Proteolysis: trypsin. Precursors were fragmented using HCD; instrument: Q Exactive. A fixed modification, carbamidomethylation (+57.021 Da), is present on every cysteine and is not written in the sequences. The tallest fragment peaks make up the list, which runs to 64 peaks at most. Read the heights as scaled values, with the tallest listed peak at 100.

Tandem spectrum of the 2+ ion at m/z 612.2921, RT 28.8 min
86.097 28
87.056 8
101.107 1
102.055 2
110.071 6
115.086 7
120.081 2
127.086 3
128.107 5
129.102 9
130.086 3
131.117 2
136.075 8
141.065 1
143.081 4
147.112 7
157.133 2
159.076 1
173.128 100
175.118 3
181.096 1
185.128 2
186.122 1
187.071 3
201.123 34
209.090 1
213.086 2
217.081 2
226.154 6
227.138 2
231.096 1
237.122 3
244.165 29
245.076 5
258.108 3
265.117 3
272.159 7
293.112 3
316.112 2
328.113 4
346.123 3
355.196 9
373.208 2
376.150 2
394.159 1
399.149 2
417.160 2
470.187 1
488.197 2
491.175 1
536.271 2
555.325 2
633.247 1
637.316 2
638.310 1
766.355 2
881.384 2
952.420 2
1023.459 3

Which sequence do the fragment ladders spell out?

With m/z 612.2921 and charge 2+, the precursor has a neutral mass of 1222.570 Da.

y ladder, starting at 19.018 for water plus a proton, read from the C-terminus:
y1 147.112: +128.094 = K
y2 244.165: +97.053 = P
y3 373.208: +129.043 = E
y4 536.271: +163.063 = Y
y5 637.316: +101.045 = T
y6 766.355: +129.039 = E
y7 881.384: +115.029 = D
y8 952.420: +71.036 = A
y9 1023.459: +71.039 = A
Last y -> MH+ (whole peptide): 200.12 = tentatively L/I + S, or T + V, order unknown

b-ion series, N-terminus onward, starting at 1.007 (a proton):
b2 201.123: +200.116 = tentatively L/I + S, or T + V, order unknown
b3 272.159: +71.036 = A

That gives (200.116 Da)AADETYEPK; these steps do not settle the rest.

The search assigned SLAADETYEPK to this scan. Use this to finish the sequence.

The gap of 200.116 is SL, calculated 200.116.
Its calculated mass is 1222.572 Da, and the precursor gives 1222.570.

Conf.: confident
Fragment ions:
imm L/I: 86.097
imm K: 101.107
imm E: 102.055
int AA-CO: 115.086
y1-H2O: 129.102
y1-NH3: 130.086
imm Y: 136.075
int AA: 143.081
y1: 147.112
int LA-CO: 157.133
int AD-CO: 159.076
a2: 173.128
int LA: 185.128
int AD: 187.071
b2: 201.123
int ET-H2O: 213.086
int DE-CO: 217.081
y2-H2O: 226.154
y2-NH3: 227.138
int ET: 231.096
int TY-CO: 237.122
y2: 244.165
int DE: 245.076
int AAD: 258.108
int TY: 265.117
b3: 272.159
int YE: 293.112
int ADE: 316.112
int DET-H2O: 328.113
int DET: 346.123
y3-H2O: 355.196
y3: 373.208
int ETY-H2O: 376.150
int ETY: 394.159
int ADET: 417.160
y4: 536.271
y5: 637.316
y6: 766.355
y7: 881.384
y8: 952.420
y9: 1023.459